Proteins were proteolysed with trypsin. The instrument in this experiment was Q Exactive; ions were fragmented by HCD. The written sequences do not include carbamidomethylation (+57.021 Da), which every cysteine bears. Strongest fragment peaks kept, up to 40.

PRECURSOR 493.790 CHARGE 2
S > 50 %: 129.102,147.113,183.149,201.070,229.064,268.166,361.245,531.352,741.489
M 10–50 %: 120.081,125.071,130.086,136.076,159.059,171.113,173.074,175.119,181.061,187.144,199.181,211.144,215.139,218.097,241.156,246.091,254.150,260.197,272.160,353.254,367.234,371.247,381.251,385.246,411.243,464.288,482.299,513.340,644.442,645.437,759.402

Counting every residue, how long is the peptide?
9 residues in total.

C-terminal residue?
Lysine, symbol K.

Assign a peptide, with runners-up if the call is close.
MNPLGLTLK, 99%

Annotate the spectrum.
147.11 y1+, 260.20 y2+, 361.25 y3+, 531.35 y5+, 741.49 y7+, 371.25 y7++, 246.09 b2+, 129.10 y1-H2O+, 130.09 y1-NH3+, 513.34 y5-H2O+, 229.06 b2-NH3+, 218.10 a2+, 254.15 internal-GLT-H2O, 268.17 internal-PLG, 272.16 internal-GLT, 381.25 internal-PLGL, 385.25 internal-LGLT, 482.30 internal-PLGLT

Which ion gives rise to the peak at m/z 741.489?
Ion: y7+. m/z: 741.489. Corresponds to the last 7 residues (PLGLTLK), charge 1+.